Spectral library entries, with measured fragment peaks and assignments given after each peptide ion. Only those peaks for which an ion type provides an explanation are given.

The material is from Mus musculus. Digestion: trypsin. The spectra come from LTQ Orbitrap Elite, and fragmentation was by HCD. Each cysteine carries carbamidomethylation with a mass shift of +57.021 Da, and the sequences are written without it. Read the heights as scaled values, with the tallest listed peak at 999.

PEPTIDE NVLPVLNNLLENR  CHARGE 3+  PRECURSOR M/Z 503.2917
169.134 : 348 "internal PV-CO"
175.119 : 300 "y1"
186.123 : 814 "a2"
197.128 : 345 "internal PV"
214.118 : 656 "b2"
289.161 : 165 "y2"
327.204 : 397 "b3"
418.205 : 467 "y3"
531.289 : 999 "y4"
644.366 : 211 "y5"
872.444 : 208 "y7"
968.510 : 243 "y8-NH3"
985.534 : 289 "y8"
ID confidence: very high

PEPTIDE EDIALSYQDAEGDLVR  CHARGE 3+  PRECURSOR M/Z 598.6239
136.075 : 999 "imm Y"
158.092 : 85 "y1-NH3"
175.119 : 365 "y1"
185.129 : 223 "internal IA"
201.123 : 122 "internal LS"
223.108 : 211 "internal SY-CO"
227.066 : 238 "b2-H2O"
244.092 : 225 "internal QD"
245.076 : 181 "b2"
251.102 : 105 "internal SY"
340.150 : 307 "b3-H2O"
358.162 : 216 "b3"
387.271 : 394 "y3"
411.188 : 302 "b4-H2O"
429.204 : 125 "b4"
492.741 : 135 "y9-H2O^2"
502.298 : 176 "y4"
524.264 : 157 "b5-H2O"
559.321 : 839 "y5"
688.364 : 684 "y6"
759.398 : 504 "y7"
874.426 : 701 "y8"
985.456 : 136 "y9-NH3"
ID confidence: very high

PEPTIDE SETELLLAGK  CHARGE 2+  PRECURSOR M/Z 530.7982
129.102 : 541 "y1-H2O"
130.086 : 207 "y1-NH3"
147.113 : 280 "y1"
186.124 : 684 "y2-H2O"
187.107 : 143 "y2-NH3"
189.087 : 999 "a2"
204.134 : 480 "y2"
217.082 : 947 "b2"
258.144 : 174 "y3-NH3"
275.171 : 655 "y3"
388.256 : 365 "y4"
501.342 : 218 "y5"
614.427 : 377 "y6"
743.471 : 270 "y7"
844.513 : 578 "y8"
ID confidence: very high

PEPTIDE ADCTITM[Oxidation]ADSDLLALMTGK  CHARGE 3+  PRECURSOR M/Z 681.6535
129.102 : 108 "y1-H2O"
133.043 : 117 "imm C(cam)"
147.113 : 108 "y1"
157.133 : 68 "internal LA-CO"
159.076 : 104 "a2"
185.128 : 113 "internal LA"
186.124 : 60 "y2-H2O"
187.072 : 188 "b2"
199.180 : 80 "internal LL-CO"
204.134 : 261 "y2"
219.080 : 59 "internal M[Oxidation]A"
227.175 : 52 "internal LL"
249.090 : 155 "internal TM[Oxidation]"
262.085 : 56 "internal CT"
276.065 : 55 "internal DC"
298.212 : 98 "internal LLA"
305.182 : 659 "y3"
320.127 : 60 "internal TM[Oxidation]A"
347.102 : 121 "b3"
418.216 : 66 "y4-H2O"
430.140 : 152 "b4-H2O"
435.155 : 156 "internal TM[Oxidation]AD"
436.223 : 499 "y4"
448.150 : 99 "b4"
533.242 : 60 "a5"
543.224 : 163 "b5-H2O"
549.307 : 420 "y5"
561.236 : 133 "b5"
620.345 : 999 "y6"
644.276 : 90 "b6-H2O"
662.282 : 66 "b6"
733.429 : 640 "y7"
791.305 : 78 "b7-H2O"
809.319 : 85 "b7"
846.512 : 193 "y8"
880.359 : 58 "b8"
961.540 : 132 "y9"
1048.568 : 159 "y10"
1163.593 : 88 "y11"
1197.439 : 195 "b11"
1234.640 : 90 "y12"
1310.531 : 54 "b12"
ID confidence: very high

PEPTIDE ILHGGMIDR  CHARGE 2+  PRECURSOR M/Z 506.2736
110.071 : 650 "imm H"
112.087 : 23 "imm R-NH3"
158.092 : 38 "y1-NH3"
167.093 : 32 "internal HG-CO"
175.119 : 363 "y1"
195.088 : 138 "internal HG"
199.181 : 139 "a2"
223.155 : 39 "internal LH-CO"
227.176 : 27 "b2"
246.091 : 43 "internal GGM"
251.150 : 106 "internal LH"
252.108 : 16 "internal HGG"
273.120 : 49 "y2-NH3"
290.146 : 19 "y2"
346.225 : 55 "b3-H2O"
364.234 : 94 "b3"
383.151 : 40 "internal HGGM"
384.185 : 15 "y7-H2O^2"
386.205 : 16 "y3-NH3"
393.190 : 403 "y7^2"
403.230 : 24 "y3"
449.731 : 26 "y8^2"
534.268 : 26 "y4"
591.292 : 163 "y5"
648.314 : 999 "y6"
768.340 : 21 "y7-NH3"
785.372 : 304 "y7"
ID confidence: very high